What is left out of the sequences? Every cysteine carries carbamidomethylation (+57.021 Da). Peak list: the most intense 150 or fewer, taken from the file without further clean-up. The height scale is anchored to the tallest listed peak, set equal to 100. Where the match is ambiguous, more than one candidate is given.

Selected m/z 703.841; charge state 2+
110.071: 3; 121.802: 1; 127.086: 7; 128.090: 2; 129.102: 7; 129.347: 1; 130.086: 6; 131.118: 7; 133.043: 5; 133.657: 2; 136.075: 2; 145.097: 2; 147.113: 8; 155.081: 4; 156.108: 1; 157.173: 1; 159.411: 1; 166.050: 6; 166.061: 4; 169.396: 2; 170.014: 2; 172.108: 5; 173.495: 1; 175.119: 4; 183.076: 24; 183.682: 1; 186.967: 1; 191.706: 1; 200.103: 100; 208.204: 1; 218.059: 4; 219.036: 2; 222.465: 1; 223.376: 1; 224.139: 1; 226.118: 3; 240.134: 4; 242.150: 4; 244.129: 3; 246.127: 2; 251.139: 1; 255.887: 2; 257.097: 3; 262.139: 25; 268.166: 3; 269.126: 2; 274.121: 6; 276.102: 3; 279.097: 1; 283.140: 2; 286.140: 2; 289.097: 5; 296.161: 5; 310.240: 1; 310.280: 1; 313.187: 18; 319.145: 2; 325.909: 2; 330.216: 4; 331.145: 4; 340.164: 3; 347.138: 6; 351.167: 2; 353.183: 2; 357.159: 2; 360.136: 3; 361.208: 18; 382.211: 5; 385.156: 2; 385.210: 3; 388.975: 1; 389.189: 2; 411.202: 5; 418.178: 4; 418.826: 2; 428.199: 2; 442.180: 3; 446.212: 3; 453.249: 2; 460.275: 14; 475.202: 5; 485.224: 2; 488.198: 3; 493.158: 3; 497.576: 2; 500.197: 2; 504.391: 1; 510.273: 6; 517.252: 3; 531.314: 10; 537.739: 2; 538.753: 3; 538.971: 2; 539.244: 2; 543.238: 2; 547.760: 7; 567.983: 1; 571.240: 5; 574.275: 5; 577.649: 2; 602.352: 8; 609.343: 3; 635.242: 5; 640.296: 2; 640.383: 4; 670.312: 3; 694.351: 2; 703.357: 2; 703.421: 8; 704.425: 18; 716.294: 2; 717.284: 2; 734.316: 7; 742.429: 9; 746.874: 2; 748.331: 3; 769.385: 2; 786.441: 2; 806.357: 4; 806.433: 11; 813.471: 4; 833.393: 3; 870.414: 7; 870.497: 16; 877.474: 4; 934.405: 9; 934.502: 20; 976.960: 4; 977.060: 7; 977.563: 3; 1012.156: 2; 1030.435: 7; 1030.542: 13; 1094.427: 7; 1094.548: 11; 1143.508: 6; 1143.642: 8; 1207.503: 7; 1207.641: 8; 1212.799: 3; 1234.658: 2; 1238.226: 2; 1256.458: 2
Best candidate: AQLCGAGM[Oxidation]AAVVDK
Estimated confidence: 0.99
Other possibilities: n/a
Modified residues: oxidation on M8 | Elemental formula: C57H99N17O20S2 | Calculated mass: 1405.6694 Da | Bond coverage: 8 of 13 | Protein's organism: Homo sapiens | Neutral mass: 1405.667 Da | Order taken from the database: A1-Q2, C4-M8
Fragment assignments:
m/z 147.11: y1
m/z 262.14: y2
m/z 361.21: y3
m/z 460.28: y4
m/z 531.31: y5
m/z 602.35: y6
m/z 200.10: b2
m/z 313.19: b3
m/z 129.10: y1-H2O
m/z 130.09: y1-NH3
m/z 244.13: y2-H2O
m/z 539.24: y11-NH3^2+
m/z 183.08: b2-NH3
m/z 296.16: b3-NH3
m/z 172.11: a2
m/z 242.15: internal AAV
m/z 276.10: internal AGM[Oxidation]
m/z 289.10: internal CGA
m/z 331.15: internal LCG
m/z 347.14: internal AGM[Oxidation]A
m/z 385.21: internal AVVD
m/z 133.04: C(cam) immonium

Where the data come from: Source organism: Homo sapiens. Sample conditions: clinical group: histologically normal; time: adult; material: frontal cortex; extract: basic reversed-phase peptide fractionation; method: basic reversed-phase fractionation, LTQ Orbitrap Elite; fraction: 21. Acquired with HCD fragmentation.